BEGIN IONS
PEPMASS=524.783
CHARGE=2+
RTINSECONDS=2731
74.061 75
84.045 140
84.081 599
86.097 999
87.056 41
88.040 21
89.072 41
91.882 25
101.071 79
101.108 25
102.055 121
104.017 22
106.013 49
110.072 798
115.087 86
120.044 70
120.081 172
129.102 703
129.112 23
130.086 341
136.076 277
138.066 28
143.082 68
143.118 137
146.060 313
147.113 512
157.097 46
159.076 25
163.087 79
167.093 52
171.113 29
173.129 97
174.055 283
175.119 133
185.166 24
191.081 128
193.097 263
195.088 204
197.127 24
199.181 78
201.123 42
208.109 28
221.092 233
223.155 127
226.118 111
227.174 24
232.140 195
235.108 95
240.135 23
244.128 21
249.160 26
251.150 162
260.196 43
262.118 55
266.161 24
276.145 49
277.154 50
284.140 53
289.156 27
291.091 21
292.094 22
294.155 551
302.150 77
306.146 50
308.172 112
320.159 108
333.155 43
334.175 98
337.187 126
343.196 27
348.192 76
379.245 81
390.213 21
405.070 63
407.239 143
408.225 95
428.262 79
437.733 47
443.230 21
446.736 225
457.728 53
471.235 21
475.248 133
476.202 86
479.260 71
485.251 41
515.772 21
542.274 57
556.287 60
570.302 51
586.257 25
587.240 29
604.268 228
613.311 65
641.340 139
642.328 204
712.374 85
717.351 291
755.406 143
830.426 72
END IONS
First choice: VGHLYAAW[Trp->Kynurenin]K (prob. 90%)
Matched intensity: 62%
Backbone bonds with an ion: 8 of 8
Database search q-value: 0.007
From protein: Hyaluronan and proteoglycan link protein 2 (HAPLN2, Q9GZV7)
Protein positions: 275-283
Species: Homo sapiens
Observed mass: 1047.551 Da
Order not fixed by the main ion series: none
Explained peaks:
ion	m/z
y1	147.11
y2	337.19
y3	408.23
y4	479.26
y4²⁺	240.14
y5	642.33
y6	755.41
y7²⁺	446.74
y8²⁺	475.25
b2	157.10
b3	294.16
b4	407.24
b5	570.30
b6	641.34
b7	712.37
y1-NH3	130.09
y2-NH3	320.16
y3-H2O	390.21
b3-H2O	276.15
a2	129.10
a3	266.16
a4	379.25
p-H2O²⁺	515.77
int(AA-CO)	115.09
int(AA)	143.08
int(GH-CO)	167.09
int(GH)	195.09
int(HL-CO)	223.16
int(YA)	235.11
int(LY-CO)	249.16
int(HL)	251.15
int(AW[Trp->Kynurenin])	262.12
int(LY)	277.15
int(YAA)	306.15
int(GHL)	308.17
int(AAW[Trp->Kynurenin])	333.16
int(LYA)	348.19
int(GHLY)	471.24
int(HLYA)	485.25
imm K-NH3	84.08
imm L/I	86.10
imm K	101.11
imm H	110.07
imm Y	136.08

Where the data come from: The material is from Homo sapiens. Conditions of this sample: material: brain tissue, Brodmann area 39; extract: sarkosyl-insoluble fraction; clinical group: corticobasal degeneration. Peptides were produced with trypsin as the protease. Data were collected with HCD fragmentation on Q Exactive HF.